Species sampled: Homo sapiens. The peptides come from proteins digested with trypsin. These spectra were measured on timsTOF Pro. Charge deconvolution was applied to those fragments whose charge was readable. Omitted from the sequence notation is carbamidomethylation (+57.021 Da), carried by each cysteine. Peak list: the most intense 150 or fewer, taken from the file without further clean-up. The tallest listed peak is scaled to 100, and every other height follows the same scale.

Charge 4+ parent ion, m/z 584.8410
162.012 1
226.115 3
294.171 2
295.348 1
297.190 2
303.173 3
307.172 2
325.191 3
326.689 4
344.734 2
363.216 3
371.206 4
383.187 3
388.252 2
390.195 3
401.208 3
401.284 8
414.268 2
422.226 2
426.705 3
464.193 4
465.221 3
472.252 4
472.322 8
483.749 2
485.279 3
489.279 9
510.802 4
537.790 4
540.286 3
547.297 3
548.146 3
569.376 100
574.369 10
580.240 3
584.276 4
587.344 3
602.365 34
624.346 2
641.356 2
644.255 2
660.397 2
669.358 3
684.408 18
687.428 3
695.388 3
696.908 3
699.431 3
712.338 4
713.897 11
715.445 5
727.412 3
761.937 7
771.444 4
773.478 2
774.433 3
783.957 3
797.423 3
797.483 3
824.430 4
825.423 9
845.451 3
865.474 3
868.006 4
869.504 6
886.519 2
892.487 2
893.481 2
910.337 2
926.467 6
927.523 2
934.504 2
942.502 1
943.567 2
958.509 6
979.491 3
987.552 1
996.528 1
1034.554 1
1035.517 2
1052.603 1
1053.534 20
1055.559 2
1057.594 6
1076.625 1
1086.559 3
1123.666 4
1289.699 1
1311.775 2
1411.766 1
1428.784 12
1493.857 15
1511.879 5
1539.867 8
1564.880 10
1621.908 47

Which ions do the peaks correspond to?
- b2-17, 226.115
- b3-17, 325.191
- y3, 401.284
- b4-17, 472.252
- y4, 472.322
- b4, 489.279
- y5, 569.376
- a5, 574.369
- b5, 602.365
- y6, 684.408
- y12^2+, 696.908
- b13^2+, 713.897
- b6, 715.445
- b14-17^2+, 761.937
- y14-17^2+, 774.433
- y7, 797.483
- y16^2+, 868.006
- b9-17, 927.523
- b12, 1311.775
- y13, 1493.857
- a14, 1511.879
- b14, 1539.867
- y14, 1564.880
- y15, 1621.908

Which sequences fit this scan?
#1 KNVFIIGATNRPDIIDPAILR (confident)

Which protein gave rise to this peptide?
Transitional endoplasmic reticulum ATPase (VCP, P55072), residues 615 to 635.

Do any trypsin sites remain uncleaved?
Yes: after K1 (1 in all).